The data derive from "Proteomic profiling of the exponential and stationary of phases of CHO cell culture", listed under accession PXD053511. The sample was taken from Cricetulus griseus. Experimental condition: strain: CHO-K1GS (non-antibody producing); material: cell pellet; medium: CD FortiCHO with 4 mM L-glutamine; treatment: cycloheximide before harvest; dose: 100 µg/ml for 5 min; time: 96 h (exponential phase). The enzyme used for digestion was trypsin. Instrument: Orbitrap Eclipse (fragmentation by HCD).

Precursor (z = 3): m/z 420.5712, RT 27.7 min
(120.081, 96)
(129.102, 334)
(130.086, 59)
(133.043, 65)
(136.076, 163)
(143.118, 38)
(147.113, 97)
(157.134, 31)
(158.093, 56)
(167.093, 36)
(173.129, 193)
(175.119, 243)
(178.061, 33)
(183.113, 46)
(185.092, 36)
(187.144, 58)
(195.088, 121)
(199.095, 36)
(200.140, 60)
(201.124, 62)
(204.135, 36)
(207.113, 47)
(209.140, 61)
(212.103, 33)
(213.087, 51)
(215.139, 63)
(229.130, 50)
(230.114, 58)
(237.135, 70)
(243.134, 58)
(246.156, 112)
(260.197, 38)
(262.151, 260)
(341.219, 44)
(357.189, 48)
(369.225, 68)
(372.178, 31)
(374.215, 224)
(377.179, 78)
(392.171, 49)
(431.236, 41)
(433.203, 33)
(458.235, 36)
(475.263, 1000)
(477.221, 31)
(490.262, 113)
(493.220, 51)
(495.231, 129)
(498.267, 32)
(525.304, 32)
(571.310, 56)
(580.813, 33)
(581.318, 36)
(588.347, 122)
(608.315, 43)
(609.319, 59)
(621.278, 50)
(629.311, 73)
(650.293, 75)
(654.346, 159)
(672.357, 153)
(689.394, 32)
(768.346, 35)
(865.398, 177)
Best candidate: AKIEETITQAR
ID confidence: 0.99
Close rivals: none
Mods: none
Molecular formula: C53H94N16O19
Calculated monoisotopic mass: 1258.6881 Da
Precursor mass error: +2.9 ppm
Matched intensity: 45%
Bond coverage: 7 of 10
Measured neutral mass: 1258.692 Da
Stretches of unproven order: A1-K2, I3-E5
Ion assignments:
y1-NH3+	158.09
y1+	175.12
b2-NH3+	183.11
internal TI-CO	187.14
b2+	200.14
internal TQ-H2O	212.10
internal TI	215.14
y2-NH3+	229.13
internal TQ	230.11
internal IE	243.13
y2+	246.16
y3-NH3+	357.19
internal IEE	372.18
y3+	374.22
y4-NH3+	458.24
y4+	475.26
b5+	571.31
y5+	588.35
b6-H2O+	654.35
b6+	672.36
y6+	689.39
Probably co-isolated: HVGSNLC(cam)LDSR [z=3] - b2+ 237.14, y2+ 262.15, y3+ 377.18, y4+ 490.26, b5+ 495.23, b6+ 608.32, y5+ 650.29, b7+ 768.35